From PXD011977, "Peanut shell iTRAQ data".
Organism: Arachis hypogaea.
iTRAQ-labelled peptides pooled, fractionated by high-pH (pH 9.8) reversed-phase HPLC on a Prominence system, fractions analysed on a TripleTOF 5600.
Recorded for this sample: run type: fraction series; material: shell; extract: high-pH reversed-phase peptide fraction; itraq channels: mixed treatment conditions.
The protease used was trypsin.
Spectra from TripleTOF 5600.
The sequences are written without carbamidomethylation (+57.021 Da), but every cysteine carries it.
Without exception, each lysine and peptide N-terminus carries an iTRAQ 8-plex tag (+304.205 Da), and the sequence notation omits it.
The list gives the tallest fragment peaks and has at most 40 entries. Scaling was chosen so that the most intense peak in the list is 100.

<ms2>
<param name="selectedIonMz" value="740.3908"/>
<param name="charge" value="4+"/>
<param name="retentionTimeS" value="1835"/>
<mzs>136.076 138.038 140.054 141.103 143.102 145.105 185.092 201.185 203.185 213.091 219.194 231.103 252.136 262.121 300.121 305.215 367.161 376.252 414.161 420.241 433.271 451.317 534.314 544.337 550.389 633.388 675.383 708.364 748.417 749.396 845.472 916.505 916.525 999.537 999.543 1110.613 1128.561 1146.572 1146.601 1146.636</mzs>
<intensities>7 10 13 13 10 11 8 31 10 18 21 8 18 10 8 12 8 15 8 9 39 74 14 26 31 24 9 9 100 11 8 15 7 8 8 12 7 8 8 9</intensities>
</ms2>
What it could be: {"QTVDPATEVVFNENPDSNFVK": "99%"}
Modified residues: only the fixed ones
Calculated monoisotopic mass: 2957.5232 Da
Mass error: +3.7 ppm
Backbone bonds with an ion: 10 of 20
Measured neutral mass: 2957.534 Da
Matched peaks: {"b4": 748.42, "y1": 451.32, "b1": 433.27, "y2": 550.39, "b3": 633.39, "b6": 916.51, "b2": 534.31, "cleaved tag": 305.22, "y7": 1110.61, "internal-FN": 262.12, "internal-NPDS": 414.16, "b7-H2O": 999.54, "b5": 845.47, "b8": 1146.60, "internal-PDS": 300.12}